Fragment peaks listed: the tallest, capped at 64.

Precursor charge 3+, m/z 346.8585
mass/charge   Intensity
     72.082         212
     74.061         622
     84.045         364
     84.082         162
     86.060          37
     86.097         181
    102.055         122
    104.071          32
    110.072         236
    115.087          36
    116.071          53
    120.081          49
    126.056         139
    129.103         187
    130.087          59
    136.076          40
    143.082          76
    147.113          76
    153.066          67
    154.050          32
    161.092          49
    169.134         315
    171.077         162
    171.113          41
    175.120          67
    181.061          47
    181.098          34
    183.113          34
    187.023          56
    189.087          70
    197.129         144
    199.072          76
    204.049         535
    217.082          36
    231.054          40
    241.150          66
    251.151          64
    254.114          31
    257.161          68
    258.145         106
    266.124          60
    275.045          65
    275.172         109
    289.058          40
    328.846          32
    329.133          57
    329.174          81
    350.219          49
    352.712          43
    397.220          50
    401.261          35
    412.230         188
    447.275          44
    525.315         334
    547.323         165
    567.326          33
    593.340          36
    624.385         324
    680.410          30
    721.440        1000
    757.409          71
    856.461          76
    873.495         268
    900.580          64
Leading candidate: ESTPVLHQK (prob. 0.99)
PTMs: none
Mass error: +3.0 ppm
Matched intensity: 66%
Observed mass: 1037.554 Da
Order not shown by the fragments: E1-S2
Interpreted peaks: imm. V (72.082) | y1++ (74.061) | imm. E-H2O (84.045) | imm. K-NH3 (84.082) | imm. L/I (86.097) | a1 (102.055) | imm. H (110.072) | y1-H2O (129.103) | y1-NH3 (130.087) | y1 (147.113) | internal PV-CO (169.134) | a2 (189.087) | internal PV (197.129) | b2-H2O (199.072) | b2 (217.082) | y6+++ (241.150) | internal LH (251.151) | y2-H2O (257.161) | y2-NH3 (258.145) | internal HQ (266.124) | y2 (275.172) | internal VLH (350.219) | y6-NH3++ (352.712) | y3 (412.230) | internal PVLH (447.275) | y4 (525.315) | y5 (624.385) | y6 (721.440)

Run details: Origin (species): Homo sapiens. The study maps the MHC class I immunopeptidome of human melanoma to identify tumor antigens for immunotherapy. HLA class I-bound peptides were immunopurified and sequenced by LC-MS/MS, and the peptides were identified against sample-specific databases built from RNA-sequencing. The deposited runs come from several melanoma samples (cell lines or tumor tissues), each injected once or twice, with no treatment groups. Conditions of this sample: extract: MHC class I immunoprecipitated peptides. Sample preparation did not include digestion with a protease. Instrument for these spectra: orbitrap.